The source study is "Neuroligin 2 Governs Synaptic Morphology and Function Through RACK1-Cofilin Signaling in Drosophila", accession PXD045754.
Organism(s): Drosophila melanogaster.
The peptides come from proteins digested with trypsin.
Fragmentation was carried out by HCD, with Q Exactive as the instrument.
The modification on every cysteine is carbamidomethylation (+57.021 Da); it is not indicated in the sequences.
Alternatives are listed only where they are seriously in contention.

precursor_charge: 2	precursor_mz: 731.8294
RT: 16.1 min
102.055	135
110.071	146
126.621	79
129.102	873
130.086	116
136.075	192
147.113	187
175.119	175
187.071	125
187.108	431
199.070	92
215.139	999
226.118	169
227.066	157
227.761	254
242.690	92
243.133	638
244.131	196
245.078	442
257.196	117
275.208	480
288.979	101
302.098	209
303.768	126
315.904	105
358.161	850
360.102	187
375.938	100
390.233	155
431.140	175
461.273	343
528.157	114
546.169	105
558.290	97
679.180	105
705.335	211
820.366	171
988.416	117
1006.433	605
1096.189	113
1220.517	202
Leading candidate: IEDVGEDEDADKK
Est. probability: 99%
Lower-ranked matches: none close
Calculated monoisotopic mass: 1461.6471 Da | Explained intensity: 76% | Backbone bonds with an ion: 9 of 12 | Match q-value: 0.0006 | Source protein: Heat shock protein 83 (Hsp83, P02828) | Species: Drosophila melanogaster | Residues whose order the peaks leave open: I1-E2, G5-E6, E8-D9
Peak annotations: imm E = 102.055; y1-H2O = 129.102; y1-NH3 = 130.086; y1 = 147.113; int. GE = 187.071; a2 = 215.139; int. ED-H2O = 227.066; b2 = 243.133; int. DK = 244.131; int. ED = 245.078; y2-H2O = 257.196; y2 = 275.208; int. GED = 302.098; b3 = 358.161; int. DED = 360.102; y3 = 390.233; int. GEDE = 431.140; y4 = 461.273; y5-H2O = 558.290; y6 = 705.335; y7 = 820.366; y9-H2O = 988.416; y9 = 1006.433; y11 = 1220.517